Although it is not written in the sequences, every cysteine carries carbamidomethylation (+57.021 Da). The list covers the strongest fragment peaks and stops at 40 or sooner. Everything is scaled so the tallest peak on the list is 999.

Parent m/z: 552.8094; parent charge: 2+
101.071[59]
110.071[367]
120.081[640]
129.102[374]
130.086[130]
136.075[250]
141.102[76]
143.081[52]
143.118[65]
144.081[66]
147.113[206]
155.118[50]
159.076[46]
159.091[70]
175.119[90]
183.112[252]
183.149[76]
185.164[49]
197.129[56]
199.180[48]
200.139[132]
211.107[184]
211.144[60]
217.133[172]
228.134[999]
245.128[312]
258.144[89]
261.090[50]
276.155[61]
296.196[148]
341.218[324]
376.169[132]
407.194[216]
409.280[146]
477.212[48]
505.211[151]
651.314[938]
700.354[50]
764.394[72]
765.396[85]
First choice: LNLIPFMEK
Confidence in the match: confident, 99%
Calculated monoisotopic mass: 1103.6049 Da
Explained intensity: 72%
Backbone bonds with an ion: 6 of 8
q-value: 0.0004
Observed mass: 1103.604 Da
Fragment ions:
  120.081 F immonium
  129.102 y1-18
  130.086 y1-17
  147.113 y1
  183.149 IP-28 internal
  200.139 a2
  211.107 b2-17
  211.144 IP internal
  217.133 PF-28 internal
  228.134 b2
  245.128 PF internal
  258.144 y2-18
  261.090 ME internal
  276.155 y2
  341.218 b3
  376.169 PFM internal
  407.194 y3
  505.211 PFME internal
  651.314 y5
  764.394 y6

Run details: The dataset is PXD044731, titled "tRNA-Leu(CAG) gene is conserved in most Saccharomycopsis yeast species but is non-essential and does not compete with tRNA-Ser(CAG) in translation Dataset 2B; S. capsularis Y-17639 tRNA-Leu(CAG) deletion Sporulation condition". Species sampled: Saccharomycopsis capsularis. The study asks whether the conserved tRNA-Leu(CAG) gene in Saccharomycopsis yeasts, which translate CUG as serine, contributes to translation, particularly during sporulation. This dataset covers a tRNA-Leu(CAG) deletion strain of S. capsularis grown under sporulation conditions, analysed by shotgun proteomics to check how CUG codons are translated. Recorded for this sample: strain: NRRL Y-17639; genotype: tRNA-Leu(CAG) deletion; material: cells; treatment: sporulation condition; medium: YM agar; time: 24 days at 25 °C. The protease used was trypsin. Acquisition was done on Q Exactive. The software merged each recognised isotope cluster into one peak at charge 1.